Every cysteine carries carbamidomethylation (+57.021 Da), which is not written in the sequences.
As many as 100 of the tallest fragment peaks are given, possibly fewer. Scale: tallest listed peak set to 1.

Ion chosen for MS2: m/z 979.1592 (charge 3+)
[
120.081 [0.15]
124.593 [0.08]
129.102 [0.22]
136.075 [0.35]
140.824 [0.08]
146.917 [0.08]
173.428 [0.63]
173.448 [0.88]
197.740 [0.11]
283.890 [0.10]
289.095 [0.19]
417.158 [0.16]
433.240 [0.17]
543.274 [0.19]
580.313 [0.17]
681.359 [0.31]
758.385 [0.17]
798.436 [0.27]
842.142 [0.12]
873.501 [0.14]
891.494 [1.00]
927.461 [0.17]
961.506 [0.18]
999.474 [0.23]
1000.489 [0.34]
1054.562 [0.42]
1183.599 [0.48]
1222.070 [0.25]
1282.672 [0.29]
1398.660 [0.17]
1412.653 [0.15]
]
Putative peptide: VKAEDVGVYYCQQLVEYPLTFGAGTK - 0.90
Molecular formula: C134H203N31O41S; Calculated mass: 2934.4473 Da; Matched intensity: 57%; Backbone bonds with an ion: 11 of 25; Neutral mass: 2934.456 Da; Order not fixed by the main ion series: V1-D5, V6-V8, Y10-Q12, Q13-L14, P18-L19, G22-K26
Interpreted peaks:
- y5, 433.240
- y6, 580.313
- y7, 681.359
- y9, 891.494
- y10, 1054.562
- y11, 1183.599
- y12, 1282.672
- b5, 543.274
- b8, 798.436
- b9, 961.506
- b12, 1412.653
- y1-H2O, 129.102
- internal-CQ, 289.095
- internal-CQQ, 417.158
- imm(F), 120.081
- imm(Y), 136.075

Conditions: In terms of species, the sample is from Mus musculus. Sample details: material: testis lysate; treatment: SLX/SLXL1 antibody immunoprecipitation. Proteolytic enzyme: trypsin. Acquired with HCD fragmentation.